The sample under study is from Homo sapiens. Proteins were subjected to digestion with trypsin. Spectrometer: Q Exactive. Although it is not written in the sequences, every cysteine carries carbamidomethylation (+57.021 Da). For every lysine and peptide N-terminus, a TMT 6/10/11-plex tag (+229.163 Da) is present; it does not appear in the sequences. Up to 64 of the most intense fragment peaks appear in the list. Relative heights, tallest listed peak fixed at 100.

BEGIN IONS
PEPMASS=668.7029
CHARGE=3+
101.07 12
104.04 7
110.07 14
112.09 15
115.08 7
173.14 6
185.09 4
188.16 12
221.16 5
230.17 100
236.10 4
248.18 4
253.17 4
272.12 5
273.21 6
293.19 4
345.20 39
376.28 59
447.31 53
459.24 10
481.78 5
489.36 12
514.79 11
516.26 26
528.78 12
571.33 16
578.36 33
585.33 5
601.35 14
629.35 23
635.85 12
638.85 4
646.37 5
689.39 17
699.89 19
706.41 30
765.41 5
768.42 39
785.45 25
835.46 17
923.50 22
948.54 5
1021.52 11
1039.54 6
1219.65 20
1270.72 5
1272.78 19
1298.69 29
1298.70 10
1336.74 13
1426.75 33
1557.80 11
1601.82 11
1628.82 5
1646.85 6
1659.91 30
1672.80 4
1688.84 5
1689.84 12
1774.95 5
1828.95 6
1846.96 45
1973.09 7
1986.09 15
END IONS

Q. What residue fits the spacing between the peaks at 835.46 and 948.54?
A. The peaks are 113.08 apart, matching leucine or isoleucine (L/I) with residue mass 113.08.

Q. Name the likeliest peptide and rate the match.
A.
#1 DNGIRPSSLEQMAK, 99%

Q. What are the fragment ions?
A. 376.28 is y1, 447.31 is y2, 578.36 is y3, 706.41 is y4, 835.46 is y5, 948.54 is y6, 1219.65 is y9, 1659.91 is y13, 345.20 is b1, 459.24 is b2, 516.26 is b3, 629.35 is b4, 785.45 is b5, 528.78 is b8++, 585.33 is b9++, 1298.69 is b10, 1426.75 is b11, 1557.80 is b12, 1628.82 is b13, 689.39 is y4-NH3, 768.42 is b5-NH3, 1039.54 is b8-NH3, 601.35 is a4, 272.12 is int. PSS, 101.07 is imm. Q, 112.09 is imm. R-NH3, 230.17 is tag ion

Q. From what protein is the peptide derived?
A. Trifunctional enzyme subunit beta, mitochondrial (HADHB, P55084), residues 278 to 291.

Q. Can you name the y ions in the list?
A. y1, y2, y3, y4, y5, y6, y9 and y13.

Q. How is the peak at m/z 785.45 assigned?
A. The ion b5 gives the peak at m/z 785.45; it corresponds to the first 5 residues (DNGIR), charge 1+.

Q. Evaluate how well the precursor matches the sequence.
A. The calculated m/z equals 668.7031; accordingly, the error equals -0.3 ppm.